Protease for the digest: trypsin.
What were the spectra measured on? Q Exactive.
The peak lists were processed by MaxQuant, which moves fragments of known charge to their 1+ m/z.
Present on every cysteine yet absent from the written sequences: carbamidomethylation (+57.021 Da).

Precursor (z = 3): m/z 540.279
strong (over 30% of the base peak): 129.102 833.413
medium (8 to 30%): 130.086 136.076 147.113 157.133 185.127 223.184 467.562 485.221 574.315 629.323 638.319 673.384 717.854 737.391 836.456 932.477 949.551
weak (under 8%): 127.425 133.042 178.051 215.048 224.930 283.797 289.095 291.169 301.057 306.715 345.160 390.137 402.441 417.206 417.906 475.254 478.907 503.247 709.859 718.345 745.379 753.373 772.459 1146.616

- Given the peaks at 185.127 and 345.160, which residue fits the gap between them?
  Observed difference: 160.033. Matching residue: cysteine (C) with carbamidomethylation. Residue mass: 160.031.

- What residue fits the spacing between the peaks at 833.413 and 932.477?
  Gap of 99.064 observed, consistent with residue mass 99.068 for valine (V).

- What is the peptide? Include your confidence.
  LACQTIVGNKENSGK, probability 99%

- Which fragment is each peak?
  129.102 [y1-H2O], 833.413 [y8], 157.133 [a2], 147.113 [y1], 932.477 [y9], 130.086 [y1-NH3], 717.854 [y13 2+], 629.323 [y12-NH3 2+], 185.127 [b2], 753.373 [y14 2+], 1146.616 [y11], 133.042 [imm C(cam)], 345.160 [b3], 417.206 [y8 2+], 291.169 [y3], 478.907 [y13 3+]